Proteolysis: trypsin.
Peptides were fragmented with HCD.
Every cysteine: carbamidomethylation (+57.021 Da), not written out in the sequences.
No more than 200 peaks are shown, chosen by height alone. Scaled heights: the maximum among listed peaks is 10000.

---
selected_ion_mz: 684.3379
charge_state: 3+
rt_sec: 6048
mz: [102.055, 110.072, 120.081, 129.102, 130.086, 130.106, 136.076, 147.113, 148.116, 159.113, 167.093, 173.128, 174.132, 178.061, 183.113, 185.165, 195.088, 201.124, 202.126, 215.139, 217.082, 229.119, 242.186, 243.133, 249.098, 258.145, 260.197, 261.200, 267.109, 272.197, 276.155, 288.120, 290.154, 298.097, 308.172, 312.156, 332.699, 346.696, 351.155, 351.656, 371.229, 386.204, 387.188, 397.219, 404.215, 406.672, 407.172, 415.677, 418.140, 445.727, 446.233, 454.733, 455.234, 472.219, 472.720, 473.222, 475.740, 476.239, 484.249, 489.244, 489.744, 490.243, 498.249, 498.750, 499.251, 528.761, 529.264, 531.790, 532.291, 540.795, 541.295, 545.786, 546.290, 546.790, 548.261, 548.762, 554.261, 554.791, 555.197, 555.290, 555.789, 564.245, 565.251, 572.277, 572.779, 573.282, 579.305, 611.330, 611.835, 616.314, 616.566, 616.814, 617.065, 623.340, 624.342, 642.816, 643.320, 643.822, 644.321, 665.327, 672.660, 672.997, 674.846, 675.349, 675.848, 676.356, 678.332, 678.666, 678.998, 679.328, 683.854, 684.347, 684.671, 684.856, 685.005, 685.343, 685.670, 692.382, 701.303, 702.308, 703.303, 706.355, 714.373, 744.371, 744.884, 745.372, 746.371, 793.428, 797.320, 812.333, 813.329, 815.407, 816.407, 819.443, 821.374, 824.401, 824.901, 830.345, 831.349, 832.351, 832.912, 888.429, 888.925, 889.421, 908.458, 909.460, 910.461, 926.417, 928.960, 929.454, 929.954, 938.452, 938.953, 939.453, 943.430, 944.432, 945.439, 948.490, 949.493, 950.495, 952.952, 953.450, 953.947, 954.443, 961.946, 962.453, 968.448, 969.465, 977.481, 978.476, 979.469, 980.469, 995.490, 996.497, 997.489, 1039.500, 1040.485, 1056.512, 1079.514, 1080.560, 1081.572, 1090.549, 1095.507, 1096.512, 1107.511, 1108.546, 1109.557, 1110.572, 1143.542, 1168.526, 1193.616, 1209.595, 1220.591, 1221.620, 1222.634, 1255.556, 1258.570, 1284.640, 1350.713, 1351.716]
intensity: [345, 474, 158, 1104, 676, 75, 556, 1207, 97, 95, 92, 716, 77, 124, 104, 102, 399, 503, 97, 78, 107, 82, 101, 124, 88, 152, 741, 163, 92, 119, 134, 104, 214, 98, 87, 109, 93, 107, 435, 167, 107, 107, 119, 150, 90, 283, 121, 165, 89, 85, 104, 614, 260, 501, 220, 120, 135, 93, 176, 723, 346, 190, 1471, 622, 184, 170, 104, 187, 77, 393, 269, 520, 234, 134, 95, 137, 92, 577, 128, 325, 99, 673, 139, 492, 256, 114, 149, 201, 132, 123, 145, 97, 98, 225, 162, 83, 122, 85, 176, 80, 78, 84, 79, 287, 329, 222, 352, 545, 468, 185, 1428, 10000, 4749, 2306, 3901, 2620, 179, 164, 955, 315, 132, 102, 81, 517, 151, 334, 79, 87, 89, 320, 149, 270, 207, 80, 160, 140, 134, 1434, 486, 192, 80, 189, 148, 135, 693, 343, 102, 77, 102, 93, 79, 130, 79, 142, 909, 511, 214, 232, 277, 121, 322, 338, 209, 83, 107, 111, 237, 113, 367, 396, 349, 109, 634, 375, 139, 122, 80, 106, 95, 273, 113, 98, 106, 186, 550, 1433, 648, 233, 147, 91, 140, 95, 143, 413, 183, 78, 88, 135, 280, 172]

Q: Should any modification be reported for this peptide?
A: No, there is none to report.

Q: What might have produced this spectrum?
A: GHIRDITDSLIEHCQEK
Posterior probability: 0.99
Close rivals: none close

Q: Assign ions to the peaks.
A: y1 147.11, y2 276.16, y3 404.22, y4 564.25, y5 701.30, y5^2 351.16, y6 830.35, y6^2 415.68, y7 943.43, y7^2 472.22, y8 1056.51, y8^2 528.76, y9 1143.54, y9^2 572.28, y10 1258.57, y15^2 928.96, y16^3 665.33, b2 195.09, b3 308.17, b5 579.31, b5^2 290.15, b6 692.38, b6^2 346.70, b7 793.43, b7^2 397.22, b8 908.46, b8^2 454.73, b9 995.49, b9^2 498.25, b10^2 554.79, b11^2 611.33, b12 1350.71, b12^2 675.85, b14^2 824.40, b15^2 888.43, b16^2 952.95, y1-H2O 129.10, y1-NH3 130.09, y2-H2O 258.15, y3-H2O 386.20, y3-NH3 387.19, y6-H2O 812.33, y6-H2O^2 406.67, b8-H2O^2 445.73, b9-H2O 977.48, b9-H2O^2 489.24, b10-H2O^2 545.79, a2 167.09, precursor-H2O^3 678.33, precursor-NH3^3 678.67, internal SL-CO 173.13, internal SL-H2O 183.11, internal SL 201.12, internal IT 215.14, internal TD 217.08, internal DI 229.12, internal IE 243.13, internal EH-H2O 249.10, internal EH 267.11, internal HC 298.10, internal CQE 418.14, internal EHCQ 555.20, immonium E 102.06, immonium H 110.07, y1-H2O M+1 130.11, y1 M+1 148.12, internal SL-CO M+1 174.13, internal SL M+1 202.13, y5^2 M+1 351.66, y6-H2O^2 M+1 407.17, b8^2 M+1 455.23, y7^2 M+1 472.72, y7^2 M+2 473.22, b9-H2O^2 M+1 489.74, b9-H2O^2 M+2 490.24, b9^2 M+1 498.75, b9^2 M+2 499.25, y8^2 M+1 529.26, b10-H2O^2 M+1 546.29, b10-H2O^2 M+2 546.79, b10^2 M+1 555.29, b10^2 M+2 555.79, y4 M+1 565.25, y9^2 M+1 572.78, y9^2 M+2 573.28, b11^2 M+1 611.84, b12^2 M+1 676.36, precursor-NH3^3 M+1 679.00, precursor-NH3^3 M+2 679.33, y5 M+1 702.31, b14^2 M+1 824.90, y6 M+1 831.35, y6 M+2 832.35, b15^2 M+1 888.93, b15^2 M+2 889.42, b8 M+1 909.46, b8 M+2 910.46, y15^2 M+1 929.45, y15^2 M+2 929.95, y7 M+1 944.43, y7 M+2 945.44, b16^2 M+1 953.45, b16^2 M+2 953.95, b16^2 M+3 954.44, b9 M+1 996.50, b12 M+1 1351.72